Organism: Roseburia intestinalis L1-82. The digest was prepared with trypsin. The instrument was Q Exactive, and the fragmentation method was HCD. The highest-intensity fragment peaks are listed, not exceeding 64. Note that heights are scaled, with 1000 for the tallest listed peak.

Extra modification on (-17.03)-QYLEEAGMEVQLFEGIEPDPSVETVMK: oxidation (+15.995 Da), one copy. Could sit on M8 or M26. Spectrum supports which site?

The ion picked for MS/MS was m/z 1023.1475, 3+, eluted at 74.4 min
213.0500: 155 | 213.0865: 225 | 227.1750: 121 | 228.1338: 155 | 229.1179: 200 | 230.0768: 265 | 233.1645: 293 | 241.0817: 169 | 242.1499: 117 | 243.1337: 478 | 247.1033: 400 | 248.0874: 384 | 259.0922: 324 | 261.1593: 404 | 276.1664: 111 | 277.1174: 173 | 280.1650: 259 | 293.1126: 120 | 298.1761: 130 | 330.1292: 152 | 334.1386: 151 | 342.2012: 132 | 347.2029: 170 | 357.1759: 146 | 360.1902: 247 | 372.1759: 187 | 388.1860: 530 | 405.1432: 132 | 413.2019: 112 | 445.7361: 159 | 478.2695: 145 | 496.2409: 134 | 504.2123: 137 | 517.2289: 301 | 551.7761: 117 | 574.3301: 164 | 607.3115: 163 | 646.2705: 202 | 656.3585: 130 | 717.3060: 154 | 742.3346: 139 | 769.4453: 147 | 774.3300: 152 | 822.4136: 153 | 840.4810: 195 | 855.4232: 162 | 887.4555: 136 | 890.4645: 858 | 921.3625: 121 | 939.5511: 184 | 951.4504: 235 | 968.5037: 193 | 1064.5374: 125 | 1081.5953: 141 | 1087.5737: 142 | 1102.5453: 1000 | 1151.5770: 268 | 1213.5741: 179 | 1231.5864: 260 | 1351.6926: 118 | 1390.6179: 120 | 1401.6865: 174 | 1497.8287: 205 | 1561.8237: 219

M8 accounts for y(8) at 890.4645, y(10) at 1102.5453 and y(11) at 1231.5864, which M26 cannot do. M8 is the site: (-17.03)-QYLEEAGM(+15.99)EVQLFEGIEPDPSVETVMK.

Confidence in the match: near certain, 99%
Ions assigned:
478.2695	y(4)
607.3115	y(5)
890.4645	y(8)
445.7361	y(8)++
1102.5453	y(10)
551.7761	y(10)++
1231.5864	y(11)
1401.6865	y(13)
388.1860	b(3)
517.2289	b(4)
646.2705	b(5)
717.3060	b(6)
774.3300	b(7)
921.3625	b(8)
1390.6179	b(12)
1213.5741	y(11)-H2O
360.1902	a(3)
330.1292	EEA internal
334.1386	FEG internal
357.1759	EVQ internal
372.1759	LEE internal
405.1432	EAGM(+15.99) internal
413.2019	PSVE internal
496.2409	PDPSV internal
504.2123	M(+15.99)EVQ internal